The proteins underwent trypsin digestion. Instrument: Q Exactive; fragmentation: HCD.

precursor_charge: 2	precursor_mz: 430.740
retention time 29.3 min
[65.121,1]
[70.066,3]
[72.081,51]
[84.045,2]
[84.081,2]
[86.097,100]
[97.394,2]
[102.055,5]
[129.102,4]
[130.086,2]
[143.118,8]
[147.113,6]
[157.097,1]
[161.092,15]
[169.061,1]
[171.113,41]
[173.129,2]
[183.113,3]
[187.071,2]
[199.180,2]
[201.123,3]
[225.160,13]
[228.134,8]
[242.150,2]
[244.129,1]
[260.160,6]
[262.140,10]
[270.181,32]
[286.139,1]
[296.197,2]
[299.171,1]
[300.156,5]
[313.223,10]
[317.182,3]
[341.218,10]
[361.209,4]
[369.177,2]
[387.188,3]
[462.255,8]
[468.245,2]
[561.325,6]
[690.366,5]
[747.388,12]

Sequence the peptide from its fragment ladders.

The precursor at m/z 430.740, charge 2+, has a neutral mass of 859.465 Da.

The y series goes from the C-terminus, and its starting value is water plus a proton (19.018):
y1 147.113: +128.095 = K
y2 262.140: +115.027 = D
y3 361.209: +99.069 = V
y4 462.255: +101.046 = T
y5 561.325: +99.070 = V
y6 690.366: +129.041 = E
y7 747.388: +57.022 = G
From the last y ion up to MH+: 113.08 = L/I

b series read N-terminus first; origin at a proton (1.007):
b2 171.113: +170.106 = a gap consistent with A + V, or G + L/I
b3 300.156: +129.043 = E

Peptide match LGEVTVDK; calc. mass 859.465 Da. The ladders do not distinguish L from I.

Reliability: secure
Marked peaks: 86.097: Imm-L/I, 72.081: Imm-V, 171.113: b2, 747.388: y7, 262.140: y2, 462.255: y4, 143.118: a2, 147.113: y1, 561.325: y5, 102.055: Imm-E, 300.156: b3, 690.366: y6, 129.102: y1-H2O, 361.209: y3, 183.113: internal-VT-H2O, 201.123: internal-VT, 387.188: internal-GEVT, 187.071: internal-GE, 173.129: internal-VT-CO, 130.086: y1-NH3, 84.045: Imm-E-H2O, 84.081: Imm-K-NH3, 244.129: y2-H2O, 169.061: internal-GE-H2O, 286.139: internal-GEV